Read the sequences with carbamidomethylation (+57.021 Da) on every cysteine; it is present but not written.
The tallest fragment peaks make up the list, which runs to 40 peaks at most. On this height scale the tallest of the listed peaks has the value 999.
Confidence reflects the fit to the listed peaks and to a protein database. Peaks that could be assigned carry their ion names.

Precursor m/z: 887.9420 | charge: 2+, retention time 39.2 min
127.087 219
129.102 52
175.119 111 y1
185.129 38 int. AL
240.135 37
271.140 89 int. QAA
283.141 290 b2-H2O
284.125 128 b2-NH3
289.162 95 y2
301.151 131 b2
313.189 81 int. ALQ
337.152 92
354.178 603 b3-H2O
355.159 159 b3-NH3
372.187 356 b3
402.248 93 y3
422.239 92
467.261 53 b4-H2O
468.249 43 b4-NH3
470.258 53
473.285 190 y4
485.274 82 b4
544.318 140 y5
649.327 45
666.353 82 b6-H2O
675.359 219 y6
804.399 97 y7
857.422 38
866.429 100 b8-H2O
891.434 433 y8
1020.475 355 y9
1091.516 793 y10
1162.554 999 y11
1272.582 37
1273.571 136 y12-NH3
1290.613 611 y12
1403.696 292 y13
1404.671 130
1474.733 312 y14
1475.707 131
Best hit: EK(+43.01)ALQAAESEMAALNR (85%)
Modified residues: carbamylation on K2
Elemental formula: C72H123N23O27S
Calculated mass: 1773.8679 Da
Precursor neutral mass: 1773.869 Da

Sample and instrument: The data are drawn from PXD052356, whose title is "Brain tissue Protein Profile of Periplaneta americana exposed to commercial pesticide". Sample species: Periplaneta americana. Conditions of this sample: material: brain tissue; treatment: commercial pesticide (Laxman Rekha). The peptides result from digestion with trypsin. Peptides were fragmented with HCD and the spectra were recorded on Q Exactive.